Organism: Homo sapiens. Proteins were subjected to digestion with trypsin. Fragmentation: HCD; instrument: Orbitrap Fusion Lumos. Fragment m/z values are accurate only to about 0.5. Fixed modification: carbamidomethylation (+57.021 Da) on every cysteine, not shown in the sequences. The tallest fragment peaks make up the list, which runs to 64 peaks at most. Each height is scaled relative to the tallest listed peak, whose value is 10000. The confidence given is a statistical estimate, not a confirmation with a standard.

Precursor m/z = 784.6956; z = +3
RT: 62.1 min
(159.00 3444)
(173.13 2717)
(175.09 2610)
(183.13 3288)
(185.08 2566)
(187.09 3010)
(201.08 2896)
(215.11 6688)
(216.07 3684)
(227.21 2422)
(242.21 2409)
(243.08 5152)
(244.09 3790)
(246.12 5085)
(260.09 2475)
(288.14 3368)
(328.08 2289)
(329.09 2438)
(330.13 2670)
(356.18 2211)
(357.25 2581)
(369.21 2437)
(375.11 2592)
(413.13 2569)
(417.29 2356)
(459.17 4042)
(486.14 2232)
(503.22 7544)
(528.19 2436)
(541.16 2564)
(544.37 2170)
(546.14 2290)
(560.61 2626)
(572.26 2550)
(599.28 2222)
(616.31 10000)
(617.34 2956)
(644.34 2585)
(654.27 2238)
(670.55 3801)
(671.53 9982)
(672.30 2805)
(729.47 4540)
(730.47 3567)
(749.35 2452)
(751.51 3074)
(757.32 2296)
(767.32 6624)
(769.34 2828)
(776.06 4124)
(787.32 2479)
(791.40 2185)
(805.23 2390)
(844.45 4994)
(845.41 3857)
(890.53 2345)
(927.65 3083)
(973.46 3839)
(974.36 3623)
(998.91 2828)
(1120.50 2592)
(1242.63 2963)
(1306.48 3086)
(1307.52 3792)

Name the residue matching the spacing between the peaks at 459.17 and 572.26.
gap=113.09; residue=leucine or isoleucine (L/I); residue mass=113.08

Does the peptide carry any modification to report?
Yes, it has oxidation on M12.

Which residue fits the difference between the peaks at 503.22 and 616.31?
For a gap of 113.09, the match is leucine or isoleucine (L/I), with residue mass 113.08.

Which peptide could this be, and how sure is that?
- LETDISQMQGEM(+15.99)EDILQEAR	95%

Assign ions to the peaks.
175.09 -> y(1)+, 246.12 -> y(2)+, 375.11 -> y(3)+, 503.22 -> y(4)+, 616.31 -> y(5)+, 729.47 -> y(6)+, 844.45 -> y(7)+, 973.46 -> y(8)+, 1120.50 -> y(9)+, 1306.48 -> y(11)+, 654.27 -> y(11)++, 243.08 -> b(2)+, 459.17 -> b(4)+, 572.26 -> b(5)+, 330.13 -> b(6)++, 787.32 -> b(7)+, 357.25 -> y(3)-H2O+, 486.14 -> y(4)-NH3+, 599.28 -> y(5)-NH3+, 769.34 -> b(7)-H2O+, 215.11 -> a(2)+, 617.34 -> y(5)+ 13C

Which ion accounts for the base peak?
Ion y(5)+ is the peak at m/z 616.31: the last 5 residues (LQEAR), charge 1+.